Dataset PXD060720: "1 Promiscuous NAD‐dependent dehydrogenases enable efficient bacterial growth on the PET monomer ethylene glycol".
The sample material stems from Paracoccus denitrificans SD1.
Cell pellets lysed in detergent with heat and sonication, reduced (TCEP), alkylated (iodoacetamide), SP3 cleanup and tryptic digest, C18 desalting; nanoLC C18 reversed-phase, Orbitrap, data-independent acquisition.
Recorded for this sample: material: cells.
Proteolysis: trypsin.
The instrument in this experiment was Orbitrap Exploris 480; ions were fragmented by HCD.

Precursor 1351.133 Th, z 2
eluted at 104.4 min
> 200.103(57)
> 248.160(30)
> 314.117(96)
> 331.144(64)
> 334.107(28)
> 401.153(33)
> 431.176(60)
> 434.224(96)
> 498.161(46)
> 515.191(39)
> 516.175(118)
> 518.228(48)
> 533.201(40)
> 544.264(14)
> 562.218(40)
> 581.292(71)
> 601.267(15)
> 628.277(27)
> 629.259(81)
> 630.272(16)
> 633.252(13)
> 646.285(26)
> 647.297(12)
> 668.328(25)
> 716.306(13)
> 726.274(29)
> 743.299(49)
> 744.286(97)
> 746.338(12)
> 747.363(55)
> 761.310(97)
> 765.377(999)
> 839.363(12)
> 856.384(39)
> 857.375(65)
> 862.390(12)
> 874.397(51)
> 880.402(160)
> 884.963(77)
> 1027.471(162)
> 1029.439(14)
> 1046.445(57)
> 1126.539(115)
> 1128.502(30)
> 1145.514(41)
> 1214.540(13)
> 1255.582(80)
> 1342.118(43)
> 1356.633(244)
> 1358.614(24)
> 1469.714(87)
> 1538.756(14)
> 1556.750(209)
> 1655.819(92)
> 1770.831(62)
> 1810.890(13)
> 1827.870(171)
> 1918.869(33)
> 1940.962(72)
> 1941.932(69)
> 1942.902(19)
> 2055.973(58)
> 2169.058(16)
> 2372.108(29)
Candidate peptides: {"QAMSDLDLGDVSITEVFDPSFGETK": "99%"}
Mods: none | Share of listed intensity explained: 89% | Backbone bonds with an ion: 20 of 24 | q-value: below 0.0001 | Species: Paracoccus denitrificans | Neutral mass: 2700.251 Da | Order not fixed by the main ion series: Q1-A2, S4-D5, G22-E23, T24-K25
Assigned peaks:
m/z 200.103: b2
m/z 248.160: y2
m/z 314.117: b3-NH3
m/z 331.144: b3
m/z 334.107: int. MSD
m/z 401.153: b4-NH3
m/z 431.176: int. SDLD
m/z 434.224: y4
m/z 515.191: b5-H2O
m/z 516.175: b5-NH3
m/z 518.228: int. PSFGE
m/z 533.201: b5
m/z 581.292: y5
m/z 628.277: b6-H2O
m/z 629.259: b6-NH3
m/z 646.285: b6
m/z 668.328: y6
m/z 743.299: b7-H2O
m/z 744.286: b7-NH3
m/z 747.363: y7-H2O
m/z 761.310: b7
m/z 765.377: y7
m/z 856.384: b8-H2O
m/z 857.375: b8-NH3
m/z 862.390: y8-H2O
m/z 874.397: b8
m/z 880.402: y8
m/z 1027.471: y9
m/z 1046.445: b10
m/z 1126.539: y10
m/z 1145.514: b11
m/z 1214.540: b12-H2O
m/z 1255.582: y11
m/z 1342.118: p-H2O(2+)
m/z 1356.633: y12
m/z 1469.714: y13
m/z 1556.750: y14
m/z 1655.819: y15
m/z 1770.831: y16
m/z 1827.870: y17
m/z 1918.869: b18-H2O
m/z 1940.962: y18
m/z 2055.973: y19
m/z 2169.058: y20